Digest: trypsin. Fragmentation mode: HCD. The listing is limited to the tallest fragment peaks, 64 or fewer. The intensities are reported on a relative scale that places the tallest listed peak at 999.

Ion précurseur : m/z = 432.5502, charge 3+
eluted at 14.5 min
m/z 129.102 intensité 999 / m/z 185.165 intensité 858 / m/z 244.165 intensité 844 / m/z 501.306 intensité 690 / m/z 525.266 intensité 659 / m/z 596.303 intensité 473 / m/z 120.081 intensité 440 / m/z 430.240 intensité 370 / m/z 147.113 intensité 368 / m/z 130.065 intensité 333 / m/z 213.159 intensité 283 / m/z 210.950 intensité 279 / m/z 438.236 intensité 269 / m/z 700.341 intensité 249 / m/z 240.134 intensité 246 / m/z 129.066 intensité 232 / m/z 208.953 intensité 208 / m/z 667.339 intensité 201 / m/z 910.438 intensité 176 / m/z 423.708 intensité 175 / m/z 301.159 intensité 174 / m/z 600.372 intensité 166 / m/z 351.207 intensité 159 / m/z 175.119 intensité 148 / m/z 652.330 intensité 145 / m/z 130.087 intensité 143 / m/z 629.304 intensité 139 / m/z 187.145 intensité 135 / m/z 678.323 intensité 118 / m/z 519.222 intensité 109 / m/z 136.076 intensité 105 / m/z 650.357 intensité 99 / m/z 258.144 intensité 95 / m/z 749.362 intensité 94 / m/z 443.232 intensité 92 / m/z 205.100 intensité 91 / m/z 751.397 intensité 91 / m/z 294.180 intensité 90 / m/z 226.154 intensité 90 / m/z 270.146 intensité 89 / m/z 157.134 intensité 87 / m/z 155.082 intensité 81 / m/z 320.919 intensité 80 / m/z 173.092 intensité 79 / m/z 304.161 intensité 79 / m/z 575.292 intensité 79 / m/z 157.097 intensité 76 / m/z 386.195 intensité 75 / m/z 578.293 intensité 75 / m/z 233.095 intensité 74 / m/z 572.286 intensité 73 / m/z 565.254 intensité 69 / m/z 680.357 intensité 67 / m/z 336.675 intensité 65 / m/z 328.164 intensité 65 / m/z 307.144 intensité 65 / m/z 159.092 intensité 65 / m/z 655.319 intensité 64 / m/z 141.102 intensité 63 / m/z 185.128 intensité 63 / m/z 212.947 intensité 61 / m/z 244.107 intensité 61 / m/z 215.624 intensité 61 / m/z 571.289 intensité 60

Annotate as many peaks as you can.
147.113 is y(1) +K | 294.180 is y(2) +F | 351.207 is y(3) +G | 438.236 is y(4) +S | 525.266 is y(5) +S | 596.303 is y(6) +A | 667.339 is y(7) +A | 910.438 is y(9) +GW | 129.066 is b(2) +GA | 629.304 is b(6) | 700.341 is b(7) +A | 386.195 is b(8)++ +A | 129.102 is y(1)-H2O | 130.087 is y(1)-NH3 | 578.293 is y(6)-H2O | 575.292 is y(11)-H2O++ | 120.081 is immonium F | 159.092 is immonium W

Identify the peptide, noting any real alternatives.
GAEKGWAASSGFK
Confidence in the match: very strong, 99%

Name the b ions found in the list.
b2, b6, b7 and b8.